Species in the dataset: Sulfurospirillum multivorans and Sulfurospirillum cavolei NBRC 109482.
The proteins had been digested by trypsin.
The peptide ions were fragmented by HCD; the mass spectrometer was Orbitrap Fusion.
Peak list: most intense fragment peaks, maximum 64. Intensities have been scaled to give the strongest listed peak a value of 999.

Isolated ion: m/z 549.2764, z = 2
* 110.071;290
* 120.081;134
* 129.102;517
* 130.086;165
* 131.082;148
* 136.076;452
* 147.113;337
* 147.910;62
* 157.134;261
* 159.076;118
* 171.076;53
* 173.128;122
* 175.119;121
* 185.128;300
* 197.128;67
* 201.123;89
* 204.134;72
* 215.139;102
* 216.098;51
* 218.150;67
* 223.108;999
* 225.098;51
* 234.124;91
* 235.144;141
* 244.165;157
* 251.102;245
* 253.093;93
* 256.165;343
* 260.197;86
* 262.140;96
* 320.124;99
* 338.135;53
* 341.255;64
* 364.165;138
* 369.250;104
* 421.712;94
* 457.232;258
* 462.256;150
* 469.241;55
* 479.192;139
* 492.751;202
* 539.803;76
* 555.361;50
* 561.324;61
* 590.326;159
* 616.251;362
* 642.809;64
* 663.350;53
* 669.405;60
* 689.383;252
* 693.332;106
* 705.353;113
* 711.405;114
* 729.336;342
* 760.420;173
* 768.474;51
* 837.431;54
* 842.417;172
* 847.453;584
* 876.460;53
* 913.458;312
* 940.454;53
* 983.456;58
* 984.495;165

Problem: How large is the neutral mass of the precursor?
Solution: Subtract 1.00728 from the m/z and multiply the result by 2: 1096.538 Da.

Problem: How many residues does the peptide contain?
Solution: Length: 11 residues.

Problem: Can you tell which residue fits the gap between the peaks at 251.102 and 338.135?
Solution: A residue mass of 87.032, that of serine (S), matches the observed gap of 87.033.

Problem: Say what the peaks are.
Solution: a2 at 223.108, y9 at 847.453, y1-18 at 129.102, immonium Y at 136.076, y1 at 147.113, y7 at 689.383, b2 at 251.102, y8 at 760.420, y1-17 at 130.086, y4 at 462.256, b3-18 at 320.124, y2 at 262.140, y5 at 561.324, b3 at 338.135, int SAG at 216.098

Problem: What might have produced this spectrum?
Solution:
1. SYSAGAVTVDK: very strong

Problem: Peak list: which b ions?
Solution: b2 and b3.